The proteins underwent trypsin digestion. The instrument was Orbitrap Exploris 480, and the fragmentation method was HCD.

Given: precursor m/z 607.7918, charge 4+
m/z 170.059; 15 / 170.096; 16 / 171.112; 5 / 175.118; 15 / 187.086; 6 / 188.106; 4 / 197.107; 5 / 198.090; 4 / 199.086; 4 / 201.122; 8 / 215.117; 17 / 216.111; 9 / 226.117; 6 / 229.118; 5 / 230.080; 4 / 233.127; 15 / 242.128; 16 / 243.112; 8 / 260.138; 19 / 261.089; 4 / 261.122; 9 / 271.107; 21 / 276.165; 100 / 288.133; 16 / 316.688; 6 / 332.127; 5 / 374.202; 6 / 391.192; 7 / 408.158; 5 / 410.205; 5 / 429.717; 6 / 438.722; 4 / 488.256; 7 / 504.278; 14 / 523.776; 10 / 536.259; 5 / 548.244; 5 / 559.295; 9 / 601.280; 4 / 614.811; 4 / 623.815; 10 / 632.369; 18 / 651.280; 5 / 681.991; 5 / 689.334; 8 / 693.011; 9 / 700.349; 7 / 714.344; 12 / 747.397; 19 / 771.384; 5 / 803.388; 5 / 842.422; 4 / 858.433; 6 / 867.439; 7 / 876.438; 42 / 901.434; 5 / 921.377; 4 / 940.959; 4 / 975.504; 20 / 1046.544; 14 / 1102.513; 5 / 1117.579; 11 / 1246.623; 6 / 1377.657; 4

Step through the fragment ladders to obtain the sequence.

Neutral mass 2427.138 Da (precursor m/z 607.7918, 4+).

y ladder, starting at 19.018 for water plus a proton, read from the C-terminus:
y1 175.118: +156.100 = R
y2 276.165: +101.047 = T
y3 391.192: +115.027 = D
y4 504.278: +113.086 = L/I
y5 632.369: +128.091 = K
y6 747.397: +115.028 = D
y7 876.438: +129.041 = E
y8 975.504: +99.066 = V
y9 1046.544: +71.040 = A
y10 1117.579: +71.035 = A
y11 1246.623: +129.044 = E
y12 1377.657: +131.034 = M
From the end of the y ladder to the whole peptide (MH+): 1050.49 = an unassigned stretch

b series | from N-terminus | start H+ (1.007):
b2 288.133: +287.126 = a gap that may be M + R, or T + W (this step gives no order)
b4 548.244: +260.111 = a gap that may be L/I + M(+15.99), or P + Y (this step gives no order)

Joining the ladders at b 548.244 and y 1377.657: 503.25 = an unassigned stretch

That gives <287.126><260.111><503.25>MEAAVEDKLDTR; these steps do not settle the rest. Mass does not tell L from I, so L stands for either.

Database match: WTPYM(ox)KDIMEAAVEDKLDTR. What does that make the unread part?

The gap of 287.126 is WT, calculated 287.127.
The gap of 260.111 is PY, calculated 260.116.
The gap of 503.25 is M(ox)KDI, calculated 503.241.
Peptide mass: 2427.145 Da (calculated).

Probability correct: 0.99
Matched peaks: 175.118 is y1 | 276.165 is y2 | 391.192 is y3 | 504.278 is y4 | 632.369 is y5 | 316.688 is y5(2+) | 747.397 is y6 | 374.202 is y6(2+) | 876.438 is y7 | 438.722 is y7(2+) | 975.504 is y8 | 488.256 is y8(2+) | 1046.544 is y9 | 523.776 is y9(2+) | 1117.579 is y10 | 559.295 is y10(2+) | 1246.623 is y11 | 623.815 is y11(2+) | 1377.657 is y12 | 689.334 is y12(2+) | 803.388 is y14(2+) | 867.439 is y15(2+) | 940.959 is y16(2+) | 681.991 is y17(3+) | 714.344 is y18(3+) | 288.133 is b2 | 548.244 is b4 | 858.433 is y7-H2O | 429.717 is y7-H2O(2+) | 614.811 is y11-H2O(2+) | 921.377 is b7-NH3 | 260.138 is a2 | 171.112 is internal-AV | 201.122 is internal-DI-CO | 229.118 is internal-DI | 233.127 is internal-PY-CO | 261.089 is internal-ME | 261.122 is internal-PY | 332.127 is internal-MEA | 408.158 is internal-PYM(ox) | 651.280 is internal-PYM(ox)KD